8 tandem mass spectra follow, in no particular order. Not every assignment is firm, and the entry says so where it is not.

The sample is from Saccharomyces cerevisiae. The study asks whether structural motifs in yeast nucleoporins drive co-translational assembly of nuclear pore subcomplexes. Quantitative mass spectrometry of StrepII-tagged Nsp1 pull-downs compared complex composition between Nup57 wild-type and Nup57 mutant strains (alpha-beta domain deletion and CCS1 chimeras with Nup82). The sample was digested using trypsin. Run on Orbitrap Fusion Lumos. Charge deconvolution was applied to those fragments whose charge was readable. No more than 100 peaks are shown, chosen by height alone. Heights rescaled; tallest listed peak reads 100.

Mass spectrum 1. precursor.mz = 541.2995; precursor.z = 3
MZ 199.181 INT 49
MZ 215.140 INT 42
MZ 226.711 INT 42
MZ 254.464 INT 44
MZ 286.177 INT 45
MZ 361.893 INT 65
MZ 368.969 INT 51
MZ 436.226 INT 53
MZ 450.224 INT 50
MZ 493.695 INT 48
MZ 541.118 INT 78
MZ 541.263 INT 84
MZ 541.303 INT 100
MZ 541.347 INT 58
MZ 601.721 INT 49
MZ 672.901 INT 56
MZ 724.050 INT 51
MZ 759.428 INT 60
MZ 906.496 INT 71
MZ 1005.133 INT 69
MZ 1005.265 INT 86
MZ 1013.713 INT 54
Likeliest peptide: no confident match

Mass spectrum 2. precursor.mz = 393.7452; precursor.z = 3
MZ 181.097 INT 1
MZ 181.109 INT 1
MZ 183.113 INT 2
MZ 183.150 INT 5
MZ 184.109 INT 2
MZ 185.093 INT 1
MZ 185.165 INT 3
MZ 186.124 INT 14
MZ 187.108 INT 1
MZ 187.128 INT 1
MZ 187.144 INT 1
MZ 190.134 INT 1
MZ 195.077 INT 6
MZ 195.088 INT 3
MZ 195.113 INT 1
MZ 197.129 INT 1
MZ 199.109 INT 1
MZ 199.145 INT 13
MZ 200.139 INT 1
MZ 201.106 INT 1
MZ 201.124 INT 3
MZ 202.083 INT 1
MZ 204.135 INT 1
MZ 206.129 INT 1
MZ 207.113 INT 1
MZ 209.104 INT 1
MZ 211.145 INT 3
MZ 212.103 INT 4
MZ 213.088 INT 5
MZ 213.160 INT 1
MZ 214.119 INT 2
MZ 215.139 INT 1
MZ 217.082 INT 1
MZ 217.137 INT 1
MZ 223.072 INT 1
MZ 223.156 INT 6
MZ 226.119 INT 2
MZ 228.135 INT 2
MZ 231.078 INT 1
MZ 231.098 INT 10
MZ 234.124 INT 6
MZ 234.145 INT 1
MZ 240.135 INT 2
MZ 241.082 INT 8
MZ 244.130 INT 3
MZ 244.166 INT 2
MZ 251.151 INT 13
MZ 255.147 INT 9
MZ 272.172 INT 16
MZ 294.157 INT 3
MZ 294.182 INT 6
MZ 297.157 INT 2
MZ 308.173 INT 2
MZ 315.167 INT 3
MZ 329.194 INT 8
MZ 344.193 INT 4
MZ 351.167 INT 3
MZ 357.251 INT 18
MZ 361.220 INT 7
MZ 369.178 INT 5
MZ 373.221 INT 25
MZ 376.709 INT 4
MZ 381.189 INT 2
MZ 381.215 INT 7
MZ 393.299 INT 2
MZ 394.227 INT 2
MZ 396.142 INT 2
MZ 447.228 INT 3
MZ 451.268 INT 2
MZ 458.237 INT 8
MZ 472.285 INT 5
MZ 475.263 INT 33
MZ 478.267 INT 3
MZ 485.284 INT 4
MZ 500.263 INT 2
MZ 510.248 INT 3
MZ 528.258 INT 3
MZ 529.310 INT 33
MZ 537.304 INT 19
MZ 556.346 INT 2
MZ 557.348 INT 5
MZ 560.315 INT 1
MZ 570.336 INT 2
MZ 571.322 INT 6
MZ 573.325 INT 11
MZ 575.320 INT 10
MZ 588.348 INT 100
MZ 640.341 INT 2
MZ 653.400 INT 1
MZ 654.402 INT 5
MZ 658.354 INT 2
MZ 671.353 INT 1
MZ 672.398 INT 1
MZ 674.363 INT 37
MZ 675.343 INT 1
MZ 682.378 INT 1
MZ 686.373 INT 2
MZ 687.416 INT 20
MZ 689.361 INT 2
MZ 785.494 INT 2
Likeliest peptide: unknown

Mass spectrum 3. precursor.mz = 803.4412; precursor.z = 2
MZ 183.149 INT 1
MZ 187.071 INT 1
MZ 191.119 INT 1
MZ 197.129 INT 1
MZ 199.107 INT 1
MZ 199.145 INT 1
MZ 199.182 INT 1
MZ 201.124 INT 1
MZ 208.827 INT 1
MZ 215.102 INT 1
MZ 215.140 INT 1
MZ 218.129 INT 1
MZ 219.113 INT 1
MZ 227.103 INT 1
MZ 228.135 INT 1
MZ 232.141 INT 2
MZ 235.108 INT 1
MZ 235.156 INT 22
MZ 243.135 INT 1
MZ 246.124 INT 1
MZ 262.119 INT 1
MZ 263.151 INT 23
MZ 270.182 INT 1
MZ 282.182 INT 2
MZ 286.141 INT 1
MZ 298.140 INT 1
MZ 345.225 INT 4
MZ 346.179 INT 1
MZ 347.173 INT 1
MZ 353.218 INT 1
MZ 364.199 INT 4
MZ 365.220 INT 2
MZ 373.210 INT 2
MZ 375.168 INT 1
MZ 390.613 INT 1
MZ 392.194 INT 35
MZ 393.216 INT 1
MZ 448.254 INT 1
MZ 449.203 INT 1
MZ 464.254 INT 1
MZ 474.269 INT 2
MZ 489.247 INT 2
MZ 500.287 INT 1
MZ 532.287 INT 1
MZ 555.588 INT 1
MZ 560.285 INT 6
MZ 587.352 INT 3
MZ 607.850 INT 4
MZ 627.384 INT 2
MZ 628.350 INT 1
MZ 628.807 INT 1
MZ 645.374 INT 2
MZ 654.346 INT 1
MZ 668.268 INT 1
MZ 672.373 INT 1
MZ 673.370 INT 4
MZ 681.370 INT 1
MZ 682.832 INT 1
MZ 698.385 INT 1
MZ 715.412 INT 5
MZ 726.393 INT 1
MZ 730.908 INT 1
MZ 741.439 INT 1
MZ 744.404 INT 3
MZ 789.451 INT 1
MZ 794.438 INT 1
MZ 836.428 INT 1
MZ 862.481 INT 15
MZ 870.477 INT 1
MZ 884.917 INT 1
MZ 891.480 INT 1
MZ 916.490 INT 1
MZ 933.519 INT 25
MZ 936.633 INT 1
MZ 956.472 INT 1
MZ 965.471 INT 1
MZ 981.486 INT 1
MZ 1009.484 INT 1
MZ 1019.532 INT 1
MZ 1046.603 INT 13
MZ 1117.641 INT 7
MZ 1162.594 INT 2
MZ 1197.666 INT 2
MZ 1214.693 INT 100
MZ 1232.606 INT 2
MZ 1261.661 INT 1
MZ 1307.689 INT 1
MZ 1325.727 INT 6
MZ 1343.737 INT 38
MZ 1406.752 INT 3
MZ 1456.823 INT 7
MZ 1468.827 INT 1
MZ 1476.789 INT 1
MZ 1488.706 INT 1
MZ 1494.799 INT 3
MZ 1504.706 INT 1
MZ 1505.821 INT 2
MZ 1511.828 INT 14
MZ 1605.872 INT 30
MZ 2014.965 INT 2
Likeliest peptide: KM(+15.99)GQVLPFNMIRR, probability 45%; else another sequence or form, probability 55%
Annotated peaks: 560.285 b5+, 672.373 y5-NH3+, 673.370 b6+, 794.438 p-H2O++, 916.490 y7-NH3+, 933.519 y7+, 1046.603 y8+, 1162.594 b10+

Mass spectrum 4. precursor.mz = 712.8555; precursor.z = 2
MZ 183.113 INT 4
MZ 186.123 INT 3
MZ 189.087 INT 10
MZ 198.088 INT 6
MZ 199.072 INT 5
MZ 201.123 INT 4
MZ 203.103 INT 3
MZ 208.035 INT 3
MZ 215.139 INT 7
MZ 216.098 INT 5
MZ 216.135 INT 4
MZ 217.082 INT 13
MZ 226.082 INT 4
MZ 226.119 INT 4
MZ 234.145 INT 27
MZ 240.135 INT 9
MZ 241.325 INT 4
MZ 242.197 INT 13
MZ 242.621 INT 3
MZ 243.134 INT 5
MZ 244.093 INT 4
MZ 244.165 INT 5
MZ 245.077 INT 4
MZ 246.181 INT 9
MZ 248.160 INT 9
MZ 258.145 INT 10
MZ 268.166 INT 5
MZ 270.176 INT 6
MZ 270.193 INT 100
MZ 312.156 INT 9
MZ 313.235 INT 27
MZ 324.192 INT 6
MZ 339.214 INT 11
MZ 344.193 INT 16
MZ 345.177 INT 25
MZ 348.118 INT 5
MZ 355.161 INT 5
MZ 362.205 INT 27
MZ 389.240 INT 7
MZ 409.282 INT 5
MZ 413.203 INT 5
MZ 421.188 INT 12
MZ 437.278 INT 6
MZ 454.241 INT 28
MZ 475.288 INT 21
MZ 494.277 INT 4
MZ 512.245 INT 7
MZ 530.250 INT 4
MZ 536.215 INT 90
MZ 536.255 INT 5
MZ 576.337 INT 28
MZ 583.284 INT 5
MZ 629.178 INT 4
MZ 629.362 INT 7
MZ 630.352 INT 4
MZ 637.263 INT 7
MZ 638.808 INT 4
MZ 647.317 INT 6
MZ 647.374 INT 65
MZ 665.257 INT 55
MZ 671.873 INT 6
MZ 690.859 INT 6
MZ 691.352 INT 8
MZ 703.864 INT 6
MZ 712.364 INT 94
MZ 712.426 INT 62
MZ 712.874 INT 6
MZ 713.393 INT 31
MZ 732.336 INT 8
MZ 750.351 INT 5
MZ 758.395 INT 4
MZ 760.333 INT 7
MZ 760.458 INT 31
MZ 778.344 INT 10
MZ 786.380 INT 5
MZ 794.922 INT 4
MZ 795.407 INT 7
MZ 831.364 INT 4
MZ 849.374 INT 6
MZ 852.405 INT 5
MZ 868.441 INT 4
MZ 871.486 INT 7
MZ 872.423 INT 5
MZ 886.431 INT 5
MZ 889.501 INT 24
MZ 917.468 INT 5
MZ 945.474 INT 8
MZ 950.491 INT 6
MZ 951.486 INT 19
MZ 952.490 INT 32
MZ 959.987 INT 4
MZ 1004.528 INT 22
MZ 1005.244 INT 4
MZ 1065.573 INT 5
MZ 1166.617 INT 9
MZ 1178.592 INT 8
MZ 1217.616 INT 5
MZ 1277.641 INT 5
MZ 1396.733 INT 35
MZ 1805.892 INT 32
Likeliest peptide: not identified

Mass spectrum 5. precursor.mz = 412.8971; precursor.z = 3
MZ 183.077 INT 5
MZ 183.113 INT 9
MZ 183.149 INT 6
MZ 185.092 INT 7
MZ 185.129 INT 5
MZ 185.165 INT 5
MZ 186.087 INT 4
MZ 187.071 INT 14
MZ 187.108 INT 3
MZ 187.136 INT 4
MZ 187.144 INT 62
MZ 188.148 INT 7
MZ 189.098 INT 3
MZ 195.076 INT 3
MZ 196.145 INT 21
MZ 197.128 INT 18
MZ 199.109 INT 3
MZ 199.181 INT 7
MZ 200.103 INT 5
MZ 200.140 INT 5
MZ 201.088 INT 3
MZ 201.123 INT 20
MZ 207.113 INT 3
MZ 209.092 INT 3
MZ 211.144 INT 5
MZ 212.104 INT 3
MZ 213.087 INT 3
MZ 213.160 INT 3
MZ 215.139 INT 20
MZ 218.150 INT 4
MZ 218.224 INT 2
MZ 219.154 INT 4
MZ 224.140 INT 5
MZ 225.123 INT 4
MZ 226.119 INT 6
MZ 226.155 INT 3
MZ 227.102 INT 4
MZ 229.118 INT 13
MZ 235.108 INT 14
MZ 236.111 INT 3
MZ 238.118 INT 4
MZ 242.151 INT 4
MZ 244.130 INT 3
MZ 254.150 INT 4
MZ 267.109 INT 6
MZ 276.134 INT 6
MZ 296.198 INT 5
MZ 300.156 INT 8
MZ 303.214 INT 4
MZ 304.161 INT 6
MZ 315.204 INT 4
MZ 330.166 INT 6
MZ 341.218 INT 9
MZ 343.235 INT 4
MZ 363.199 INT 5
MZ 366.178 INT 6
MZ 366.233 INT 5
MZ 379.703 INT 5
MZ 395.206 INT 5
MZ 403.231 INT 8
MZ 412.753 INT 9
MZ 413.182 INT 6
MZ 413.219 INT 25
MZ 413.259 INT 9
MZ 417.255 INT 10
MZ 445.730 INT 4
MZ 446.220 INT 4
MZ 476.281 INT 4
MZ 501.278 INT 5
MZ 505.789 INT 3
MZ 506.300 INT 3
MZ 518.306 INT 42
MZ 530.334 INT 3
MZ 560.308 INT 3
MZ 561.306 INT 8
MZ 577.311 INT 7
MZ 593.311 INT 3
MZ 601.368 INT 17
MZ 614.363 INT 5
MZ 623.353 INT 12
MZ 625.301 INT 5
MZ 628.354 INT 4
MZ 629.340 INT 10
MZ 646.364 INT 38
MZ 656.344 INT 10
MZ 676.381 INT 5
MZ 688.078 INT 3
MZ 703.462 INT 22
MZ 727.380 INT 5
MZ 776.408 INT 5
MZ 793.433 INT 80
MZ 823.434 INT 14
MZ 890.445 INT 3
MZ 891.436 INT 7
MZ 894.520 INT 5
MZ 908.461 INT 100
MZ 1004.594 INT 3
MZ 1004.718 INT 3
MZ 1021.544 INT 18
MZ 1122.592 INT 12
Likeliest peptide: unidentified

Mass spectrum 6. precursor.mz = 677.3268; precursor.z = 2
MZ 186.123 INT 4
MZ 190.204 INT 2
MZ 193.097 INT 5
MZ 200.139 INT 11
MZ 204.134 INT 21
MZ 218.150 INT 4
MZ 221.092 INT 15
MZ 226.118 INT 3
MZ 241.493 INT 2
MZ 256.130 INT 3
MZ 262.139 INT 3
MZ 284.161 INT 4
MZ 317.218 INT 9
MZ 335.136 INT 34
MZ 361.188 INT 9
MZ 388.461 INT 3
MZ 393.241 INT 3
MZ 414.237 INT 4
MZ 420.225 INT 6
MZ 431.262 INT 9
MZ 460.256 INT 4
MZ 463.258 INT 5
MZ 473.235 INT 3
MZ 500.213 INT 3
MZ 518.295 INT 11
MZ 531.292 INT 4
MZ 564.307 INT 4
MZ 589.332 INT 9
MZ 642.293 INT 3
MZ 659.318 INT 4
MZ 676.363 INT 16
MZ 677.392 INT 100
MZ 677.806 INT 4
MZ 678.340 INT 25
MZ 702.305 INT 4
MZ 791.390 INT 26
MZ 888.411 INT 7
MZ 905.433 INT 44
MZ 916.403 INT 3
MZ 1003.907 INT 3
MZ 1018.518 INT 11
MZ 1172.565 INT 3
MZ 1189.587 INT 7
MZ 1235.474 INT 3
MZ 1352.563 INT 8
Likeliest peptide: no confident match

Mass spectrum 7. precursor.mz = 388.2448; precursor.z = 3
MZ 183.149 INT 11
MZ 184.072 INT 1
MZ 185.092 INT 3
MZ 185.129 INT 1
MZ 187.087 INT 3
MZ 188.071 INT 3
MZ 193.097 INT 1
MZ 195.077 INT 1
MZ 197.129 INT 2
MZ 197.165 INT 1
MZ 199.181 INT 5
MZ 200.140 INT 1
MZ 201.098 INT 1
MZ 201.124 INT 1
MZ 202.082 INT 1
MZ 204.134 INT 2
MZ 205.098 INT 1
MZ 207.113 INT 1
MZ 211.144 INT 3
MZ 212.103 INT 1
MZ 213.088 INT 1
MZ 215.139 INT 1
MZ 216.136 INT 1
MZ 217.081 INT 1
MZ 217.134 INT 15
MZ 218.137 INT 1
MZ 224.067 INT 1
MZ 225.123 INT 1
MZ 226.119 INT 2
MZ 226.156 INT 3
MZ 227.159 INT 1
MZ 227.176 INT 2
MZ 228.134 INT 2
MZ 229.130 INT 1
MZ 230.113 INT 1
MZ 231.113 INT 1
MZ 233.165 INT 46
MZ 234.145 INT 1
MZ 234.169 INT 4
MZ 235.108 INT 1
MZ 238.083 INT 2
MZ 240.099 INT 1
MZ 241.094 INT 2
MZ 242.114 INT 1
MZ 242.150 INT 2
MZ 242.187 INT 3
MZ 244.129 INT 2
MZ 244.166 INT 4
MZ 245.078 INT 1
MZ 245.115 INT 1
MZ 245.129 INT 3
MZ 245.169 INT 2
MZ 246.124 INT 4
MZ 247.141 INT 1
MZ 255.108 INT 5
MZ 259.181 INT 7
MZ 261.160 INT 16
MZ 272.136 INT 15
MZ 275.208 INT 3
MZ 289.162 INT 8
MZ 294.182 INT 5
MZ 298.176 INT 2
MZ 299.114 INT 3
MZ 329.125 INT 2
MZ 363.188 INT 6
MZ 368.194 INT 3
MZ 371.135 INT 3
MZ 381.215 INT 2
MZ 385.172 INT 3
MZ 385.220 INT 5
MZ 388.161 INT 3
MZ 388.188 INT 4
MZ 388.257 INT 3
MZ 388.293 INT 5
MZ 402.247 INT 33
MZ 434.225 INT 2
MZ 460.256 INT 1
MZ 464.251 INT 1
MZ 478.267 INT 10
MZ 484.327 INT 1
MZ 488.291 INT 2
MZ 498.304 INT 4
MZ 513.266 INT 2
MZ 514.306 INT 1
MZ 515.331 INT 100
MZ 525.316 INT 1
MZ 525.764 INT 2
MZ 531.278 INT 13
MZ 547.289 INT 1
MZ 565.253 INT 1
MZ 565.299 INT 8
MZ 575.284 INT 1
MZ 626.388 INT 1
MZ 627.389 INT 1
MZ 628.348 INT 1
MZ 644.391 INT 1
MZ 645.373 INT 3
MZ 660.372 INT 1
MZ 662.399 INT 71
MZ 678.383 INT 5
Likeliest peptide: no reliable match

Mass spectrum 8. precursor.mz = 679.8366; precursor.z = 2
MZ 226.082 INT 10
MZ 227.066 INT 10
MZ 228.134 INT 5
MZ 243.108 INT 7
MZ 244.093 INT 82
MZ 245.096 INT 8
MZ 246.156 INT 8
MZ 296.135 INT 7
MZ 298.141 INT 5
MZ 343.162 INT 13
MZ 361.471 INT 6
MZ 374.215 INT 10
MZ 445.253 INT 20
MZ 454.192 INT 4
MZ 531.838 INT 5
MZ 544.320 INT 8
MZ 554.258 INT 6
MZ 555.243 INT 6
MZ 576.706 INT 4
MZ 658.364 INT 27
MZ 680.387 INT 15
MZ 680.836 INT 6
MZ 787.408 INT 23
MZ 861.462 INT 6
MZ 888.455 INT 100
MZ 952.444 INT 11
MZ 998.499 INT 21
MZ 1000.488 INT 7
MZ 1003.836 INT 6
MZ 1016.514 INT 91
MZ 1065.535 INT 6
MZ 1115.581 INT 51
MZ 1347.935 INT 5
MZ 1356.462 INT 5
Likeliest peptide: IDGLNEYFIM(+15.99)K, probability 40%; else another sequence or form, probability 60%
Annotated peaks: 952.444 b8+, 1065.535 b9+